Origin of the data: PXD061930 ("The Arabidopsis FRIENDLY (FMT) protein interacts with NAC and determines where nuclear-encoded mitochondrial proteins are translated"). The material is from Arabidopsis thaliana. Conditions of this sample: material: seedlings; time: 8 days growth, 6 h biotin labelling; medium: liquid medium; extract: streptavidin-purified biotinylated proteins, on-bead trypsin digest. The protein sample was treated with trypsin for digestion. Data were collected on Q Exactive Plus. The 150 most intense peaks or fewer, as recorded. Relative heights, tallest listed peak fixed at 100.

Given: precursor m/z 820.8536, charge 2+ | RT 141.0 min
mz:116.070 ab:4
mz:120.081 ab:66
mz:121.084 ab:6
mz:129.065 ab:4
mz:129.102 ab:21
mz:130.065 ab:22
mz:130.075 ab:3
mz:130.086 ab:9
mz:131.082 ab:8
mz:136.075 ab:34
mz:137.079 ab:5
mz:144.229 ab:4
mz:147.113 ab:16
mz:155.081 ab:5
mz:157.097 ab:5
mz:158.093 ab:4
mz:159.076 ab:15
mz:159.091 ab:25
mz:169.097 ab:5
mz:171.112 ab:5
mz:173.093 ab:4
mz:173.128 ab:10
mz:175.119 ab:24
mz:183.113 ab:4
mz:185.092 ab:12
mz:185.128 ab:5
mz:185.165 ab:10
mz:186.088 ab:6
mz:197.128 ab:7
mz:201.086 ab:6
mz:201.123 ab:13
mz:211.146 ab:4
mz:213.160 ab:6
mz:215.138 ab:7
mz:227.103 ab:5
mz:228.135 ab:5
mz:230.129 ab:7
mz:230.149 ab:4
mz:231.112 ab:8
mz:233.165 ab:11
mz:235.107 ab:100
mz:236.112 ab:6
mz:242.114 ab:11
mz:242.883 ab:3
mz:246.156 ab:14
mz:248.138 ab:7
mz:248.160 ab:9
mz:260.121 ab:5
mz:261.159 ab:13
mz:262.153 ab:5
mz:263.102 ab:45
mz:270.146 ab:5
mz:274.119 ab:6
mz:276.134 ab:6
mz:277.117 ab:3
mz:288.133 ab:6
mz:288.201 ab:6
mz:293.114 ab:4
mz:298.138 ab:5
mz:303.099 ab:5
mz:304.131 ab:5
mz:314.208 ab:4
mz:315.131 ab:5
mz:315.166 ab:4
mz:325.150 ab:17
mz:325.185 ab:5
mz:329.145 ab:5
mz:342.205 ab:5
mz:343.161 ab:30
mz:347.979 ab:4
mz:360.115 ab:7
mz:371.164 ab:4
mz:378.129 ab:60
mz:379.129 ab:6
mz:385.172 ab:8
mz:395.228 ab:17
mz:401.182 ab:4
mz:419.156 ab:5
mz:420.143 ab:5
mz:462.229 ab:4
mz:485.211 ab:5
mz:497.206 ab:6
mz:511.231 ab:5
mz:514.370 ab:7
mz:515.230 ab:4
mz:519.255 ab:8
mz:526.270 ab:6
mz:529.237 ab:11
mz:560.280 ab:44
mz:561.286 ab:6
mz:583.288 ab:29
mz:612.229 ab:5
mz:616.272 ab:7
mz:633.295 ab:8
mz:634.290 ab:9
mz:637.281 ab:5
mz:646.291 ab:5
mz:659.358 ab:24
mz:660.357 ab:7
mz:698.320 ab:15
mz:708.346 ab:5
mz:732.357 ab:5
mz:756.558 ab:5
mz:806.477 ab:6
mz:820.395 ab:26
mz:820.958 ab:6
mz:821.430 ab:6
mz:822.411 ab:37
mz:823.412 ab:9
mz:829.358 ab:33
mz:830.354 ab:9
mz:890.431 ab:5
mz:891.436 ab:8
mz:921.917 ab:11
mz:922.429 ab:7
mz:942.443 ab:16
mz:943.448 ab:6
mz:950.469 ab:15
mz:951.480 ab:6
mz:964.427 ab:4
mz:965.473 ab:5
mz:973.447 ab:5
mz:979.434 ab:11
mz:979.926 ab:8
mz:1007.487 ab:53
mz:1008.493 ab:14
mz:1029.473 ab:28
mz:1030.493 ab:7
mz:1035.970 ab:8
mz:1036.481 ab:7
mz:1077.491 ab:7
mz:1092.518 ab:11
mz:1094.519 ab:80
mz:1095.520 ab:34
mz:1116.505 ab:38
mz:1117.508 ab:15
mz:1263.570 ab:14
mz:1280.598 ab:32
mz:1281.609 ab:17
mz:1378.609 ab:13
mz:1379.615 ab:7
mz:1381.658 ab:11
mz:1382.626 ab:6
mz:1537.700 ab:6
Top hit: DFDFSSLMDGMFTK (0.99)
Chemical formula: C73H105N15O24S2; Calculated mass: 1639.6898 Da; Precursor neutral mass: 1639.693 Da; Stretches of unproven order: D1-F2
Assigned peaks: imm(F) = 120.081; imm(F) isotope = 121.084; y1-H2O = 129.102; y1-NH3 = 130.086; y1 = 147.113; y2-H2O = 230.149; a2 = 235.107; a2 isotope = 236.112; y2 = 248.160; b2 = 263.102; b3-H2O = 360.115; b3 = 378.129; b3 isotope = 379.129; y3 = 395.228; internal FDFS = 497.206; y4 = 526.270; y5 = 583.288; b5 = 612.229; y6 = 698.320; y7 = 829.358; y7 isotope = 830.354; y8 = 942.443; y8 isotope = 943.448; y9 = 1029.473; y10 = 1116.505; y10 isotope = 1117.508; y11 = 1263.570; y12 = 1378.609; y12 isotope = 1379.615